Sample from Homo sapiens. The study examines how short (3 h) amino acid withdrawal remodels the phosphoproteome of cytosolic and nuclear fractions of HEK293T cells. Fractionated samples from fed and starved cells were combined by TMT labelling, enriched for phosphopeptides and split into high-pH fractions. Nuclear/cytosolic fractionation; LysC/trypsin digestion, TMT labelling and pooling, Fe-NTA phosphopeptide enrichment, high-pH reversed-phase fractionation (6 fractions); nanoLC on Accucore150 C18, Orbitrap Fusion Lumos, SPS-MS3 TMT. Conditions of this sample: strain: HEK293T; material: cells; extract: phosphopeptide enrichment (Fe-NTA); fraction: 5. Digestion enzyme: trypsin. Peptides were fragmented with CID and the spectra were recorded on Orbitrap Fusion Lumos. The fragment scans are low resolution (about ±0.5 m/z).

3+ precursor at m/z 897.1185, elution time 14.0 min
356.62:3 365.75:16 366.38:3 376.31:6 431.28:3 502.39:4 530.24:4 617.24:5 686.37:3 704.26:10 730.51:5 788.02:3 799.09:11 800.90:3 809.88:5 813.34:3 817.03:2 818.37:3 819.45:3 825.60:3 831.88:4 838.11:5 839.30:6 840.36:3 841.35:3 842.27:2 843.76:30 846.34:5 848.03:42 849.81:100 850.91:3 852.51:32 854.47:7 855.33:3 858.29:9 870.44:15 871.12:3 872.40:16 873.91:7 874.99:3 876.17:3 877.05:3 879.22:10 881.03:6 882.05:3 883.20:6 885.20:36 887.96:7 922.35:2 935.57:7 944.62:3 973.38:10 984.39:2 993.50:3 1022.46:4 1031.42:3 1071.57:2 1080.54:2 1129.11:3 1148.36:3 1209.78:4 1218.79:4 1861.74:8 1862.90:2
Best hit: [TMT6plex]-SNVSSPATPTASSSSSTT[Phospho]PTRK[TMT6plex], probability 0.15 / [TMT6plex]-SNVSSPATPTASSSSS[Phospho]TTPTRK[TMT6plex], probability 0.10 / [TMT6plex]-SNVSSPATPTASSSS[Phospho]STTPTRK[TMT6plex], probability 0.10 / [TMT6plex]-SNVSSPATPTASSS[Phospho]SSTTPTRK[TMT6plex], probability 0.10
The fragments leave the site open.
Peak identities, assuming the first:
- 376.31: y1
- 730.51: y4
- 365.75: y4²⁺
- 993.50: y17²⁺
- 1080.54: y19²⁺
- 431.28: b2
- 530.24: b3
- 617.24: b4
- 704.26: b5
- 872.40: b7
- 973.38: b8
- 839.30: b16²⁺
- 813.34: y5-H3PO4
- 809.88: y14-H3PO4²⁺
- 849.81: y14-H2O²⁺
- 944.62: y17-H3PO4²⁺
- 1031.42: y19-H3PO4²⁺
- 686.37: b5-H2O
- 854.47: b7-H2O
- 881.03: b17-H2O²⁺
- 1861.74: b18-H3PO4
- 502.39: a3
- 1862.90: b18-H3PO4 13C